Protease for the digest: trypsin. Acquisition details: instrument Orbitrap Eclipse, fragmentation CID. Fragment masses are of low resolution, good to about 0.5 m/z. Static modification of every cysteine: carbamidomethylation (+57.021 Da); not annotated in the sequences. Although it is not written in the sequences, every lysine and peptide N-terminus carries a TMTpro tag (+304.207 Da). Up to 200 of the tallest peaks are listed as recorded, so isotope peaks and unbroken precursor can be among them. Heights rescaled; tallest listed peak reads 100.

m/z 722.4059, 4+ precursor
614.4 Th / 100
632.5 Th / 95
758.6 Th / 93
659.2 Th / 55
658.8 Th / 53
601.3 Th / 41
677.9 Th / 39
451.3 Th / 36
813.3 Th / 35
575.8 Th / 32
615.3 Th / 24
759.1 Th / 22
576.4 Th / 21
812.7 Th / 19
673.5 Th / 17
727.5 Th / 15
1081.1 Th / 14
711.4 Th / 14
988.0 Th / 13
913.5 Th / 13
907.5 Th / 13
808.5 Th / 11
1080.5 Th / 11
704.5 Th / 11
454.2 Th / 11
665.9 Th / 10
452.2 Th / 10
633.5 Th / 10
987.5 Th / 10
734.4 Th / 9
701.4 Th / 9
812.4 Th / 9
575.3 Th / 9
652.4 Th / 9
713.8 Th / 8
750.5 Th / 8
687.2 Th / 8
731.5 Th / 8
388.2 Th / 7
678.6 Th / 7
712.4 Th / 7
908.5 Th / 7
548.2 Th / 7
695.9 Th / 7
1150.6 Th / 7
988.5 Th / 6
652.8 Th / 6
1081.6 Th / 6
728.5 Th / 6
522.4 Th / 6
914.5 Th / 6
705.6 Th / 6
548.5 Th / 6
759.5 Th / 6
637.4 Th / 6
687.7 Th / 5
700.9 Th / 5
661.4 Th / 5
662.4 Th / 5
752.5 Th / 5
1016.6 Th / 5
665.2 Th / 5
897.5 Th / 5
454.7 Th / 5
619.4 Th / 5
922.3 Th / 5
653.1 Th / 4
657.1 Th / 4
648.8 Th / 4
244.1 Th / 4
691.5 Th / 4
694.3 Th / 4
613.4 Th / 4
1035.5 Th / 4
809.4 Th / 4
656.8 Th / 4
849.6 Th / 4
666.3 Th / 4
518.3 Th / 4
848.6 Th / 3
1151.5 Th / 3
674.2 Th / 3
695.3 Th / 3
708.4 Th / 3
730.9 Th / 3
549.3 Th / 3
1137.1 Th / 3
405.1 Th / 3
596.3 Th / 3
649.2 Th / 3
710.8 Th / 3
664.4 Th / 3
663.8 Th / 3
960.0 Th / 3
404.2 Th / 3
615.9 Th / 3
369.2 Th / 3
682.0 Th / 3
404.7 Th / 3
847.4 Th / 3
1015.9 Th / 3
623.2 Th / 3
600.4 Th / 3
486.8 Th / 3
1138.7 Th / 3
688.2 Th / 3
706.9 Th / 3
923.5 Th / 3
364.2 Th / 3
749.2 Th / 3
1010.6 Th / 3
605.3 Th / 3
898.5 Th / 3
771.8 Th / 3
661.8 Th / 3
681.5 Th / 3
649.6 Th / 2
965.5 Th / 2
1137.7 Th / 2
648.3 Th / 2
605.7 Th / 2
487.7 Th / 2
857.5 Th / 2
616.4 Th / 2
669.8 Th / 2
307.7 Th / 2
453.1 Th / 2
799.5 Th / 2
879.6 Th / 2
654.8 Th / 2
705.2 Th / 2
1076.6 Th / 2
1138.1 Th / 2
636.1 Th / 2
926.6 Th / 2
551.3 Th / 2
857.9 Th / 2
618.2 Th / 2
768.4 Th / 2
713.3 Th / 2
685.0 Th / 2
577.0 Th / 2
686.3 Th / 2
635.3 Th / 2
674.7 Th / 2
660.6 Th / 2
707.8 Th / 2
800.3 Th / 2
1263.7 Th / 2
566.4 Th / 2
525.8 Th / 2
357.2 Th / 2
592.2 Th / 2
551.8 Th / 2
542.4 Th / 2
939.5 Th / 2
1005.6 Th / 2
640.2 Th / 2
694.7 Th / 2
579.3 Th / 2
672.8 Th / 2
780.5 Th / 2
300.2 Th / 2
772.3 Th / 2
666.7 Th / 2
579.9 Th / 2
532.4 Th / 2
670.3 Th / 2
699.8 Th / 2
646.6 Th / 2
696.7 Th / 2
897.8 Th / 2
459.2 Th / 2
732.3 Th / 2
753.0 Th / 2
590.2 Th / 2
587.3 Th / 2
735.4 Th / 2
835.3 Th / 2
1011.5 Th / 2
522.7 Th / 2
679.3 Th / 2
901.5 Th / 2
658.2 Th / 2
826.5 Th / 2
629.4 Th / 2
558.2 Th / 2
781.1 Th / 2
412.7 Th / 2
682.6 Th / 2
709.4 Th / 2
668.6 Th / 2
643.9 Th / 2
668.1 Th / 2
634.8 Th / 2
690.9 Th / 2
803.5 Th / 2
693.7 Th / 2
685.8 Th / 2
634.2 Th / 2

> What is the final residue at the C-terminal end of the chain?
K, lysine.

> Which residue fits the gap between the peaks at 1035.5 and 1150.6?
The two peaks differ by 115.1; this matches aspartate (D), residue mass 115.0.

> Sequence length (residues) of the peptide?
16 amino acid residues.

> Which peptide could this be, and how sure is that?
VQEFVQDLYDKGEIYK, probability 99%

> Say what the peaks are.
451.3 [y1], 614.4 [y2], 727.5 [y3], 913.5 [y5], 673.5 [y6^2+], 812.7 [y8^2+], 404.2 [b1], 661.4 [b3], 808.5 [b4], 907.5 [b5], 454.2 [b5^2+], 1035.5 [b6], 1150.6 [b7], 575.8 [b7^2+], 1263.7 [b8], 632.5 [b8^2+], 713.8 [b9^2+], 988.0 [b11^2+], 1081.1 [b13^2+], 452.2 [y1 iso1], 615.3 [y2 iso1], 728.5 [y3 iso1], 809.4 [b4 iso1], 908.5 [b5 iso1], 914.5 [y5 iso1], 1151.5 [b7 iso1]

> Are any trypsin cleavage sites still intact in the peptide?
The peptide has 1, after K11.